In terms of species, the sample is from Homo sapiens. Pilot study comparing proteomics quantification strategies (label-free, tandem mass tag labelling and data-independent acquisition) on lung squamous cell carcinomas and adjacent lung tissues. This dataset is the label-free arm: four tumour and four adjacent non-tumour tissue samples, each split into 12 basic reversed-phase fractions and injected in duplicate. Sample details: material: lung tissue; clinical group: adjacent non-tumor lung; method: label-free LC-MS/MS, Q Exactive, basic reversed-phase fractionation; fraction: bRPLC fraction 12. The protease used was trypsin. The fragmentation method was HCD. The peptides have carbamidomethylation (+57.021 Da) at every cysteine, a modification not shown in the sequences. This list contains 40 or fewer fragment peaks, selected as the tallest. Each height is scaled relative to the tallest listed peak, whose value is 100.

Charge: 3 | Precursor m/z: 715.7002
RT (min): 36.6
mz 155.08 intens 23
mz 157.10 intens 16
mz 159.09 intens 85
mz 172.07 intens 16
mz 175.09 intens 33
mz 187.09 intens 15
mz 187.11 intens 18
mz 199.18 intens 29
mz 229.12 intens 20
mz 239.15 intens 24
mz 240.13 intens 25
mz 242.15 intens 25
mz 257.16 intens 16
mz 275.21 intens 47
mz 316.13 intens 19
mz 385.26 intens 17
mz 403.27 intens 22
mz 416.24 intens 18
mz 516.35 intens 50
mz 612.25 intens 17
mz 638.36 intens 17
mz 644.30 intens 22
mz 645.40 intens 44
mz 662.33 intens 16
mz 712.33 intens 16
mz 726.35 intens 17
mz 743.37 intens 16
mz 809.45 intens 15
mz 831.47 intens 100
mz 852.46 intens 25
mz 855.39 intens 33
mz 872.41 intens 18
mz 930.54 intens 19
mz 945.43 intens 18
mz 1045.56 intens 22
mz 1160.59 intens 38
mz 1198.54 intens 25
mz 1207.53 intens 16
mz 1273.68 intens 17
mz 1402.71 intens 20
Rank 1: [Carbamyl]-KAENTGVELDDVWELQKK, 99%
Modifications: carbamylation on the N-terminus; Formula: C93H149N25O33; Error: +1.8 ppm; Share of listed intensity explained: 67%; Bond coverage: 11 of 17; From protein: Spectrin alpha chain, erythrocytic 1 (SPTA1, P02549); Protein positions: 1102-1119; Organism: Homo sapiens; Order not fixed by the main ion series: K1-G6
Peaks accounted for: int. GV = 157.10 | imm W = 159.09 | int. VE = 229.12 | int. LQ = 242.15 | int. QK = 257.16 | y2 = 275.21 | int. WE = 316.13 | y3-H2O = 385.26 | y3 = 403.27 | y6²⁺ = 416.24 | y4 = 516.35 | b6 = 644.30 | y5 = 645.40 | b7-NH3 = 726.35 | b7 = 743.37 | y6 = 831.47 | b8-NH3 = 855.39 | b8 = 872.41 | y7 = 930.54 | y8 = 1045.56 | y9 = 1160.59 | y10 = 1273.68 | y11 = 1402.71